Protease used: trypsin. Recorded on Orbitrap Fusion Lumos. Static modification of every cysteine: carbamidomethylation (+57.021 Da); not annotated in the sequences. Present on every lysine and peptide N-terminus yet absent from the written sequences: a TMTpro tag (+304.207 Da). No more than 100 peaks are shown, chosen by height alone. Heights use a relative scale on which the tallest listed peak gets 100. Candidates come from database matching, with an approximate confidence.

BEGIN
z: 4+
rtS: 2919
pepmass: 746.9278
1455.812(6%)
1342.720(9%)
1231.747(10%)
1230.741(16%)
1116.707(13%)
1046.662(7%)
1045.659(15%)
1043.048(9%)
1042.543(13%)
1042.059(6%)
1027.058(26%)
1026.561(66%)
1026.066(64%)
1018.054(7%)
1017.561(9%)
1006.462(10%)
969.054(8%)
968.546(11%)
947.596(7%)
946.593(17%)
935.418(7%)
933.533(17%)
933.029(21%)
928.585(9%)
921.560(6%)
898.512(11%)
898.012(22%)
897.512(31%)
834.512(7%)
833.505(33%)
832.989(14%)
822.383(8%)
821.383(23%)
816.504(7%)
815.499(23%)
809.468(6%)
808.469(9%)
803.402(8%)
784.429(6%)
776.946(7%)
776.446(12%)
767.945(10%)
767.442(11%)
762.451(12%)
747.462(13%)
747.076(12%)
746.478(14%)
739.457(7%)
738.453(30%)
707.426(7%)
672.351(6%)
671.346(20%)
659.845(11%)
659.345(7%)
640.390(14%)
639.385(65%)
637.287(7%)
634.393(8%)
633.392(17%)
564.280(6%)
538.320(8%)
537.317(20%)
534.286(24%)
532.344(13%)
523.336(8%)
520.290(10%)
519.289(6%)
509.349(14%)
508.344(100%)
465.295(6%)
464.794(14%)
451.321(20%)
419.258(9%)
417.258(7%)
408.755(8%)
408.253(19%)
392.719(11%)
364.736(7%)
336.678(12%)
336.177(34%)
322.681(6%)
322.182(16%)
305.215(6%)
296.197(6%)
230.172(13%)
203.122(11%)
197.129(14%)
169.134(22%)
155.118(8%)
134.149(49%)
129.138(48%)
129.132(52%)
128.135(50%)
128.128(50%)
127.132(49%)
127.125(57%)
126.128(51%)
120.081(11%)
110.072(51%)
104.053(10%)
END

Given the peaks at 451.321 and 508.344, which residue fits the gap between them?
The peaks are 57.023 apart, matching glycine (G) with residue mass 57.021.

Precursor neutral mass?
Evaluating 4 × (m/z − 1.00728) gives 2983.682 Da.

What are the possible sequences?
- NITLSLVANPSHLEAADPVVMGK	very strong

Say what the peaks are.
508.344 y2, 1026.561 b17^2+i, 639.385 y3, 1026.066 b17^2, 127.125 reporter ion, 129.132 reporter ion, 110.072 imm(H), 126.128 reporter ion, 128.128 reporter ion, 128.135 reporter ion, 127.132 reporter ion, 134.149 reporter ion, 129.138 reporter ion, 833.505 b5, 897.512 b14^2, 738.453 y4, 1027.058 b17^2+2i, 815.499 b5-H2O, 169.134 int PV-CO, 898.012 b14^2+i, 933.029 b15^2, 451.321 y1, 946.593 b6, 933.533 b15^2+i, 633.392 b3, 1230.741 b9, 1045.659 b7, 509.349 y2+i, 640.390 y3+i, 197.129 int PV, 832.989 b13^2, 532.344 b2, 1116.707 b8, 776.446 b12^2, 767.442 b12-H2O^2, 898.512 b14^2+2i, 968.546 b16^2, 1231.747 b9+i, 104.053 imm(M), 767.945 b12-H2O^2+i, 928.585 b6-H2O, 419.258 b1, 634.393 b3+i, 969.054 b16^2+i, 776.946 b12^2+i, 739.457 y4+i, 1046.662 b7+i, 816.504 b5-H2O+i, 947.596 b6+i, 834.512 b5+i, 305.215 intact tag, 296.197 int PVV, 564.280 int PSHLE
Probably mixed in: DNHLLGTFDLTGIPPAPR (3+), giving 534.286 b2, 537.317 y5, 671.346 b3, 707.426 y7, 784.429 b4, 808.469 y8, 921.560 y9